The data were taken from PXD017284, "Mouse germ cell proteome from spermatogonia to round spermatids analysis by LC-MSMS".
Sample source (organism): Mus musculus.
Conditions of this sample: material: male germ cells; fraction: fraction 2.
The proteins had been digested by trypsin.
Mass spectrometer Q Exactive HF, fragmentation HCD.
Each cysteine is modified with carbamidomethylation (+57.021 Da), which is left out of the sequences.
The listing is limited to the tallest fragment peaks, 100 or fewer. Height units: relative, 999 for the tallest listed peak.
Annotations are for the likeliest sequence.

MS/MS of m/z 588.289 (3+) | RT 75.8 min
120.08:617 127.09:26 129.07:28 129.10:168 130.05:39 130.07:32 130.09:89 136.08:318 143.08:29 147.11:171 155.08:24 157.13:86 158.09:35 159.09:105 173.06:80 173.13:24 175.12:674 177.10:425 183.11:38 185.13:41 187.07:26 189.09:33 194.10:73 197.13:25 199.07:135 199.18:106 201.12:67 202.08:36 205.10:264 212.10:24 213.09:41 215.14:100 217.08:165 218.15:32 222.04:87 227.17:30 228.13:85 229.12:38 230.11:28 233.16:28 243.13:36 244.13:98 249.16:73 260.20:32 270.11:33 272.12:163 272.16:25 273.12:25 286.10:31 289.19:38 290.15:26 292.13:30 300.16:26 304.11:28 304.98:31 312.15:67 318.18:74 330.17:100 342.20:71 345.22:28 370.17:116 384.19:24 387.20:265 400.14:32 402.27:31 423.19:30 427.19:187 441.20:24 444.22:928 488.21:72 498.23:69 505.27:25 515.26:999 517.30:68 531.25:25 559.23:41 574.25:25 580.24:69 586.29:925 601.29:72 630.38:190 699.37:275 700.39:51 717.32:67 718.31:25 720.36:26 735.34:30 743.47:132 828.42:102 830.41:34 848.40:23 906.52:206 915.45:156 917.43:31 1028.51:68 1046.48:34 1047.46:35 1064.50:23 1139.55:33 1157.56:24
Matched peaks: 120.08 imm(F); 127.09 GP-28 internal; 129.07 AG internal; 143.08 AA internal; 155.08 GP internal; 157.13 LA-28 internal; 158.09 y1-17; 173.13 LS-28 internal; 175.12 y1; 177.10 a2; 183.11 LS-18 internal; 185.13 LA internal; 189.09 SE-28 internal; 194.10 y3^2; 199.07 SE-18 internal; 201.12 LS internal; 202.08 NS internal; 205.10 b2; 213.09 PD internal; 215.14 EL-28 internal; 217.08 SE internal; 228.13 LN internal; 243.13 EL internal; 270.11 GPD internal; 273.12 y2-17; 286.10 SSE-18 internal; 290.15 y2; 304.11 SSE internal; 312.15 SEL-18 internal; 318.18 b3; 330.17 SEL internal; 370.17 y3-17; 387.20 y3; 427.19 y4-17; 444.22 y4; 498.23 y5-17; 515.26 y5; 586.29 y6; 699.37 y7; 717.32 b7-18; 718.31 b7-17; 735.34 b7; 828.42 y8; 830.41 b8-18; 848.40 b8; 915.45 y9; 917.43 b9-18; 1046.48 b10-18; 1047.46 b10-17; 1064.50 b10; 1139.55 y11-18
Peptide candidates:
1. GFLNSSELSELAAGPDR | 99%
Modifications: none; Calculated mass: 1761.8533 Da; Backbone bonds with an ion: 12 of 16; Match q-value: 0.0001; Source protein: Elongation factor Ts, mitochondrial (Tsfm, Q9CZR8); Location: 161-177; Taxon: Mus musculus; Neutral mass: 1761.845 Da